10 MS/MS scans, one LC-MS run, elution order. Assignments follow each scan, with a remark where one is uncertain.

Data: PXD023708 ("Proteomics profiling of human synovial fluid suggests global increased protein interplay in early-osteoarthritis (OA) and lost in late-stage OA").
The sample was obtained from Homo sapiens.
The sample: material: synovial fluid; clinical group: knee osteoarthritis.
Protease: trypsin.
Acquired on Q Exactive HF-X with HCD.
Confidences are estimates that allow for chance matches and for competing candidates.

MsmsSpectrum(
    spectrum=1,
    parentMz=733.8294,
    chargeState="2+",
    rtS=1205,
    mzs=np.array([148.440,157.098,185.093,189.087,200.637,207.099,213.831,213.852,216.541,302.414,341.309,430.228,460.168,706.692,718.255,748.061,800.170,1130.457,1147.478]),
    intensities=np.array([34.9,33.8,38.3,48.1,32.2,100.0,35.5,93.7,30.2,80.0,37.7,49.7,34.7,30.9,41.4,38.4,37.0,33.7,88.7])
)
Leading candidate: DSQEEEKTEALTS - 90%
Identified fragments: 189.087 y2-18, 207.099 y2, 430.228 int. KTEA, 460.168 b4, 718.255 b6, 1130.457 b10-17, 1147.478 b10

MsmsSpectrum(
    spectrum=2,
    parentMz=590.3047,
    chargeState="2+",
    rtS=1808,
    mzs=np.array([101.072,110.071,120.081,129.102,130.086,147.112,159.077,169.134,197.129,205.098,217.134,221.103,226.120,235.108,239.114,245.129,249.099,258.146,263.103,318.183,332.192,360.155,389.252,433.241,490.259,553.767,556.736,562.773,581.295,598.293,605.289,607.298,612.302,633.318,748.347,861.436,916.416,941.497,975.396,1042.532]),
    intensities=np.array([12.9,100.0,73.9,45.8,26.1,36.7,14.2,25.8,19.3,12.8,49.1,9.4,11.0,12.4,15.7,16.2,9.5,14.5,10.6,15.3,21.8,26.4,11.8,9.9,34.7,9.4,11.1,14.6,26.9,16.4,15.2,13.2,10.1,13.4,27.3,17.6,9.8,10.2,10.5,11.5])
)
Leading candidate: HTLN(-nh3)QIDEVK - 25%; or HTLNQ(-nh3)IDEVK - 10%
These differ only in where the modification sits.
Identified fragments (best match): 101.072 imm Q, 110.071 imm H, 129.102 y1-18, 130.086 y1-17, 147.112 y1, 221.103 b2-18, 239.114 b2, 490.259 y4, 581.295 precursor-18^2, 916.416 b8-18, 941.497 y8, 1042.532 y9

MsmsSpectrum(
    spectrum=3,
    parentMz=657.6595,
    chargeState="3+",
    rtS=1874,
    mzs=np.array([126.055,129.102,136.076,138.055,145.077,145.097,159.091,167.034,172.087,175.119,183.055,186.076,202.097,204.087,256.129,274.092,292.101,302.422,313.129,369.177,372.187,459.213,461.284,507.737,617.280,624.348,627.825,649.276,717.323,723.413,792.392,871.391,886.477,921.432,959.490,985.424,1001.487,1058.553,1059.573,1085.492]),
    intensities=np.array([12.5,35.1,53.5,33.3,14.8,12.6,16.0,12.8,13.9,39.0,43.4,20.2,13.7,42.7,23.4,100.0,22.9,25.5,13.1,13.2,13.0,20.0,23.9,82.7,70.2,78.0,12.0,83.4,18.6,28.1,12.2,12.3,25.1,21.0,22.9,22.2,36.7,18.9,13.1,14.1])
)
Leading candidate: LDKAC(cam)EPGVDYVYK(cam)TR - 75%
Identified fragments: 136.076 imm Y, 175.119 y1, 369.177 int. PGVD, 461.284 y3, 624.348 y4, 627.825 y10^2, 717.323 b6, 723.413 y5, 871.391 b8, 886.477 y6, 1085.492 b10

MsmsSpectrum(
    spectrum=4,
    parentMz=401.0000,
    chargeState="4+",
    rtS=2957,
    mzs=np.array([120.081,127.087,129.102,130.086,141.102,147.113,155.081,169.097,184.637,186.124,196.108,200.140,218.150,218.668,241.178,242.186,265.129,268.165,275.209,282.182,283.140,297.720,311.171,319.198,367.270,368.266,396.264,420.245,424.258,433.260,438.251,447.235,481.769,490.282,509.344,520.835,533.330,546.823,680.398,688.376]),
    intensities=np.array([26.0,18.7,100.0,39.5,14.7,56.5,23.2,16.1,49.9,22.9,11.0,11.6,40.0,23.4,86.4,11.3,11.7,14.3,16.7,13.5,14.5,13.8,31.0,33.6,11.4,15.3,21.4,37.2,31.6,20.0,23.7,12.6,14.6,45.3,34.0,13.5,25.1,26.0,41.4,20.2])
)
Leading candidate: LKGPLLNK(cam)FLTTAK - 75%
Identified fragments: 120.081 imm F, 127.087 int. GP-28, 129.102 y1-18, 130.086 y1-17, 141.102 b3-18^2, 147.113 y1, 155.081 int. GP, 186.124 int. KG, 200.140 y2-18, 218.150 y2, 242.186 b2, 268.165 int. GPL, 282.182 b3-17, 319.198 y3, 368.266 a4, 396.264 b4, 420.245 y4, 424.258 y7-18^2, 433.260 y7^2, 447.235 int. NK(cam)F, 481.769 y8-17^2, 490.282 y8^2, 509.344 b5, 533.330 y5, 546.823 y9^2, 680.398 y6

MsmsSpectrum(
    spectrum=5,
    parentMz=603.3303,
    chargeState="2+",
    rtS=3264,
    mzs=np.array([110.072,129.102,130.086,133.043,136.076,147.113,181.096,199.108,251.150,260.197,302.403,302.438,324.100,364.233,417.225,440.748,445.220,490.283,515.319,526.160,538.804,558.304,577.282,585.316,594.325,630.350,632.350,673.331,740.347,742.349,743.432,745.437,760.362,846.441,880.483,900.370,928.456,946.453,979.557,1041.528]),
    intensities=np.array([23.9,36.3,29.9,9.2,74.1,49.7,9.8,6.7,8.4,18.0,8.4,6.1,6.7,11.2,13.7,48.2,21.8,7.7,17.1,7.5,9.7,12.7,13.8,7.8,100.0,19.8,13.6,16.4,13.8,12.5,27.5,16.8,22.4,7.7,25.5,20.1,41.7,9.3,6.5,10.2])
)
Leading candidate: EPVHLDSPAIK - 99%
Identified fragments: 110.072 imm H, 129.102 y1-18, 130.086 y1-17, 147.113 y1, 199.108 a2, 251.150 int. HL, 260.197 y2, 440.748 y8^2, 445.220 b4-18, 490.283 y9^2, 515.319 y5, 538.804 y10^2, 558.304 b5-18, 594.325 precursor-18^2, 630.350 y6, 673.331 b6-18, 743.432 y7, 760.362 b7-18, 880.483 y8, 928.456 b9-18, 979.557 y9, 1041.528 b10-18

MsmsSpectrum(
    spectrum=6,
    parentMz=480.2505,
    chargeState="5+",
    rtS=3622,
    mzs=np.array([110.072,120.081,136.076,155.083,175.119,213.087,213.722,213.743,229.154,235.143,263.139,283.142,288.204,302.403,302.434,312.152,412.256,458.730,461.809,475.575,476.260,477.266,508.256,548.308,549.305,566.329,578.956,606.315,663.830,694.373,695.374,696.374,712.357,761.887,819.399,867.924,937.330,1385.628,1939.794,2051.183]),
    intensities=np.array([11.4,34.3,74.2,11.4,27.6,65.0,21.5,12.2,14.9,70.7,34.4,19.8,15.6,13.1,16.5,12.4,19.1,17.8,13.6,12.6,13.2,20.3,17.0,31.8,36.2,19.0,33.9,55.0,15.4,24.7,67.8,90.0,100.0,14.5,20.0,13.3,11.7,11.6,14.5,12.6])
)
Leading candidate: QLGLPGPPDVPDH(cam)AAYHPFRR - 55%; or QLGLPGPPDVPDHAAYH(cam)PFRR - 15%
These differ only in where the modification sits.
Identified fragments (best match): 110.072 imm H, 120.081 imm F, 136.076 imm Y, 155.083 int. PG, 175.119 y1, 213.087 int. PD, 412.256 b4, 508.256 y12^3, 549.305 b6-17, 566.329 b6, 578.956 y14^3, 606.315 y9^2, 663.830 y10^2, 695.374 y5-17, 712.357 y11^2, 761.887 b15^2, 819.399 y13^2, 867.924 y14^2

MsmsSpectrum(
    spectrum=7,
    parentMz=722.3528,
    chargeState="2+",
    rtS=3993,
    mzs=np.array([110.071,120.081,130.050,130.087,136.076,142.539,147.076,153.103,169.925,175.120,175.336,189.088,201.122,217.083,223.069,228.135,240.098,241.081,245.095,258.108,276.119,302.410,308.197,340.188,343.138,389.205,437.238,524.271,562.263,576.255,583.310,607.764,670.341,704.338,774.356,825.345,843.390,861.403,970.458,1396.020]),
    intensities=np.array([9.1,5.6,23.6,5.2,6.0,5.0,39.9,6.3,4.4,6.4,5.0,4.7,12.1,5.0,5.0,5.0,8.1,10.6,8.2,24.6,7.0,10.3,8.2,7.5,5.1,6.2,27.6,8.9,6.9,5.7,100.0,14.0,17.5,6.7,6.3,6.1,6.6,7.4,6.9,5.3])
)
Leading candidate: SEGSSVNLSPPLEQ - 90%
Identified fragments: 130.050 y1-17, 147.076 y1, 189.088 a2, 201.122 int. LS, 217.083 b2, 228.135 int. NL, 258.108 y2-18, 276.119 y2, 308.197 int. PPL, 340.188 int. PLE, 389.205 y3, 437.238 int. PPLE, 583.310 y5, 670.341 y6, 774.356 b8, 843.390 b9-18, 861.403 b9

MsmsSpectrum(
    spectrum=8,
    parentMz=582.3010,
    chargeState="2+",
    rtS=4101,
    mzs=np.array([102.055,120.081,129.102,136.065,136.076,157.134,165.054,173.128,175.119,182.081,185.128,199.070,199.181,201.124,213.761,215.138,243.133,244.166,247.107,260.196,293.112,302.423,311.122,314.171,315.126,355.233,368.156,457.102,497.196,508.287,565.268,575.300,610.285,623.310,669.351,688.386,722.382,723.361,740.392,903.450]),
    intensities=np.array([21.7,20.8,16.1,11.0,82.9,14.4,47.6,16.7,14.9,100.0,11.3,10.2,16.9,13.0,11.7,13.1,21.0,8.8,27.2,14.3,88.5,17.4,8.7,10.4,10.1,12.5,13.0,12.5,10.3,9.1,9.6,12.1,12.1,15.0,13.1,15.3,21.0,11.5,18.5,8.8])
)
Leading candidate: LLQEGQALEY - 99%
Identified fragments: 102.055 imm E, 136.076 imm Y, 157.134 int. AL-28, 182.081 y1, 185.128 int. AL, 199.181 a2, 215.138 int. LE-28, 243.133 int. LE, 293.112 y2-18, 311.122 y2, 314.171 int. ALE, 355.233 b3, 669.351 b6, 722.382 b7-18, 723.361 b7-17, 740.392 b7

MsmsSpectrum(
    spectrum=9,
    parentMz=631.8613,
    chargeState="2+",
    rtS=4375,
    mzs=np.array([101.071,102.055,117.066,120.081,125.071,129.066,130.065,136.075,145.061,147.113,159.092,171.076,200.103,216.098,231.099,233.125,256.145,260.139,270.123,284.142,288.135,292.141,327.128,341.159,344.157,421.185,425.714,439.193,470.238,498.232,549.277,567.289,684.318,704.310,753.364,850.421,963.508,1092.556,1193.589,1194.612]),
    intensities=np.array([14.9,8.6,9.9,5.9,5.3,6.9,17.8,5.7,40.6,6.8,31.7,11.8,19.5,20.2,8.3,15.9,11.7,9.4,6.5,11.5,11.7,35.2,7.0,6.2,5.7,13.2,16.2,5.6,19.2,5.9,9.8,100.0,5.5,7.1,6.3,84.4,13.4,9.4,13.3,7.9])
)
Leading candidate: not identified

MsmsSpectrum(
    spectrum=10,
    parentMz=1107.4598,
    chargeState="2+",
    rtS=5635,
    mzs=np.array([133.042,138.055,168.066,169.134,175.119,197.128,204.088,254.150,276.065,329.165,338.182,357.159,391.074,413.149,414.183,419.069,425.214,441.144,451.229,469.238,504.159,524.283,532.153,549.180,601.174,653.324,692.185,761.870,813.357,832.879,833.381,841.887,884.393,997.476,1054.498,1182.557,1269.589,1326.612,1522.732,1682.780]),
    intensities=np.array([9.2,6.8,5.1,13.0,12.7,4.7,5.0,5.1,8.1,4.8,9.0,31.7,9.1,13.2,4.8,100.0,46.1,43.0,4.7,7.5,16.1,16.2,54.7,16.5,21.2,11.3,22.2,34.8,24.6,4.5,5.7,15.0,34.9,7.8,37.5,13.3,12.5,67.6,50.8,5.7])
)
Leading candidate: no confident match